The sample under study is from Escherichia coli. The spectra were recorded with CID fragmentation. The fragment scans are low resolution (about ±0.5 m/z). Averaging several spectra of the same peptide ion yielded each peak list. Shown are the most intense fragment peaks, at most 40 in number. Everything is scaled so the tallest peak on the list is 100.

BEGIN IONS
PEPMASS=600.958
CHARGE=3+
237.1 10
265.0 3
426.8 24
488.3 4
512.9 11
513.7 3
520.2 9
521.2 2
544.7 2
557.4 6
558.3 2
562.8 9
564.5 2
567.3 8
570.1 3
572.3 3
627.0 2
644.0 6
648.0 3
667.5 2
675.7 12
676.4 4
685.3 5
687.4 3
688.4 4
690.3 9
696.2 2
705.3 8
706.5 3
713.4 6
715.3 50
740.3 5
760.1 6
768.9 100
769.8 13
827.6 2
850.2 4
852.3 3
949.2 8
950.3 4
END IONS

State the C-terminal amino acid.
Lysine, i.e. K.

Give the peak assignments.
y4 520.2, y6 +GK 705.3, y7 +F 852.3, y7 2+ 426.8, y11 2+ 675.7, y12 2+ +E 740.3, y13 2+ +G 768.9, y13 3+ 512.9, b2 +TY 265.0, b8 949.2, b12 2+ 690.3, b5-H2O 570.1, a2 237.1, y4 isotope 521.2, b8 isotope 950.3

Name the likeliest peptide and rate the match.
TYGEHVFDFGKPFEK
Conf.: near certain, 99%
Runners-up: none found

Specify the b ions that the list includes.
b2, b8 and b12.

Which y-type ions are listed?
y4, y6, y7, y11, y12 and y13.